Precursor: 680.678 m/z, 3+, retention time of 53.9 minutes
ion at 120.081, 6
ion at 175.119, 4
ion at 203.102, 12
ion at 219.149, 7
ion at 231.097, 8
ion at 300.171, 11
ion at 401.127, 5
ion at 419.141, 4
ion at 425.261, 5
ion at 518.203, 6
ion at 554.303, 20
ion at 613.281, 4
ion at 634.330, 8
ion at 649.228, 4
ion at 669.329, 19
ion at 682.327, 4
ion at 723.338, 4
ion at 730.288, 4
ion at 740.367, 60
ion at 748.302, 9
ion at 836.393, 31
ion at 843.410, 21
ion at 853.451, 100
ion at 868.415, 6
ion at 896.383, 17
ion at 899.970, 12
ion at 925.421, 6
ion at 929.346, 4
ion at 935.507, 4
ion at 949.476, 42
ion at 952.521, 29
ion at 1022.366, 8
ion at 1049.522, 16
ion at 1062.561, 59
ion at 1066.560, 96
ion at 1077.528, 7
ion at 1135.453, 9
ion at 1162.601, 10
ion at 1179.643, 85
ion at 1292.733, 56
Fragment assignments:
mz,ion
175.119,y1
425.261,y3
554.303,y4
669.329,y5
740.367,y6
853.451,y7
952.521,y8
1066.560,y9
1179.643,y10
1292.733,y11
231.097,b2
649.228,b6
748.302,b7
723.338,y6-NH3
730.288,b7-H2O
203.102,a2
419.141,int ESDS
Candidate peptides:
1. TESDSEVLLNVLADEIHR: 99%
Chemical formula: C86H142N24O33 | Calculated mass: 2039.0171 Da | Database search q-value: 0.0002 | From protein: amidophosphoribosyltransferase (PPAR00522_LOCUS5685, A0A7S0UV96) | Protein positions: 212-229 | Observed mass: 2039.012 Da

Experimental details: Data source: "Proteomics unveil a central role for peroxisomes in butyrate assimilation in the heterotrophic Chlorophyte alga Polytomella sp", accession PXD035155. Sampled organism(s): Polytomella sp. SAG 198.80. Experimental condition: strain: SAG 198.80; material: cells; medium: HBP medium with butyrate (1 gC/L); time: exponential growth phase. The proteins were cleaved with trypsin. The spectra were recorded on Q Exactive HF.